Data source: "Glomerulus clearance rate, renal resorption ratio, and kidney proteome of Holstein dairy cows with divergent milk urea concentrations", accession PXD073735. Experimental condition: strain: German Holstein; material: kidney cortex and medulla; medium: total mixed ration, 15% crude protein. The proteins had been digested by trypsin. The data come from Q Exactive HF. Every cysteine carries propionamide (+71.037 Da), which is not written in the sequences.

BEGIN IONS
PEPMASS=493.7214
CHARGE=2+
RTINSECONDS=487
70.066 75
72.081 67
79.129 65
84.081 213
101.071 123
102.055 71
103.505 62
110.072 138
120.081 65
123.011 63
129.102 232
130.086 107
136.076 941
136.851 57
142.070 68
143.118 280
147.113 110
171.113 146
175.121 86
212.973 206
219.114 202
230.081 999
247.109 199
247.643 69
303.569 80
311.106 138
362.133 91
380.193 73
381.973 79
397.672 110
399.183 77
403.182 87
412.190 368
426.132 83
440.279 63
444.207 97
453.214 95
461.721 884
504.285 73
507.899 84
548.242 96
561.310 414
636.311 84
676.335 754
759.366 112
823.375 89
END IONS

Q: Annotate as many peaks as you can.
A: 84.08: Imm-K-NH3, 129.10: y1-H2O, 130.09: y1-NH3, 136.08: Imm-Y, 147.11: y1, 247.11: b2-CH4SO, 311.11: b2, 362.13: b3-CH4SO, 380.19: y7-CH4SO++, 403.18: y7-H2O++, 412.19: y7++, 426.13: b3, 461.72: precursor-CH4SO++, 504.29: y4, 561.31: y5, 676.34: y6, 823.38: y7

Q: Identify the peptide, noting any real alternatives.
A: {"YM(+15.99)DGSNRK": "confident"}